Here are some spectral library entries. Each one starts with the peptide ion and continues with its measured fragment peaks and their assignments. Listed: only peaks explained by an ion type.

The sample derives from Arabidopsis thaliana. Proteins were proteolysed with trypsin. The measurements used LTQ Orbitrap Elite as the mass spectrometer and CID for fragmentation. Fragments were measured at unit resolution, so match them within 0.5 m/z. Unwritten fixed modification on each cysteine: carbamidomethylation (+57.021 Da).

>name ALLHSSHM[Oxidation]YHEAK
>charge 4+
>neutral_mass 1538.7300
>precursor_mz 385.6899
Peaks
184.99   2 = b2
329.17   5 = y3-H2O
441.70   9 = b11³⁺
452.78   100 = y11³⁺
484.17   10 = y4
509.93   3 = y8²⁺
553.43   7 = y9²⁺
621.89   5 = y10²⁺
END
Match confidence: 0.99

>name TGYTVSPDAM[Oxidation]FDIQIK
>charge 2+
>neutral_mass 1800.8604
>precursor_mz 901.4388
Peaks
260.22   5 = y2
370.38   7 = y3-H2O
388.38   15 = y3
423.39   8 = b4
504.28   30 = b5-H2O
522.27   8 = b5
591.36   10 = b6-H2O
609.40   14 = b6
745.53   5 = y6-H2O
821.72   5 = b8
822.54   9 = y14²⁺
981.56   6 = y8
1021.72   6 = b10-H2O
1096.90   12 = y9
1193.55   75 = y10
1194.74   24 = y10 isotope
1280.90   100 = y11
1380.02   13 = y12
1414.76   7 = b13
END
Match confidence: 0.99

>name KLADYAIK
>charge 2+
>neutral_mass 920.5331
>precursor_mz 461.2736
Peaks
147.19   8 = y1
225.13   4 = b2-NH3
260.31   5 = y2
411.37   6 = b4-NH3
428.29   29 = b4
494.41   49 = y4
495.47   3 = y4 isotope
609.27   10 = y5
680.43   100 = y6
681.54   3 = y6 isotope
775.38   27 = b7
793.54   95 = y7
794.66   6 = y7 isotope
END
Match confidence: 0.99

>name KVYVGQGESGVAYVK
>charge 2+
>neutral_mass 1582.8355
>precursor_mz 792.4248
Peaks
246.32   9 = y2
373.23   5 = b3-H2O
409.27   13 = y3
480.43   22 = y4
490.45   21 = b4
539.03   8 = y11-H2O²⁺
547.41   7 = b5
548.10   5 = y11²⁺
579.69   13 = y5 or b12-H2O²⁺
588.44   13 = b12²⁺ or y12-H2O²⁺
597.58   9 = y12²⁺
636.45   8 = y6
675.49   17 = b6
679.00   13 = y13²⁺
723.54   20 = y7
783.54   25 = precursor-H2O²⁺
852.69   4 = y8
861.76   11 = b8
909.67   39 = y9
948.65   15 = b9
1020.75   6 = y10-NH3
1037.79   6 = y10
1094.81   100 = y11
1104.86   8 = b11
1157.61   4 = b12-H2O
1175.90   30 = b12
1193.68   39 = y12
1338.79   26 = b13
1339.99   4 = b13 isotope
1356.76   45 = y13
1438.01   16 = b14
1456.17   26 = y14
END
Match confidence: 0.99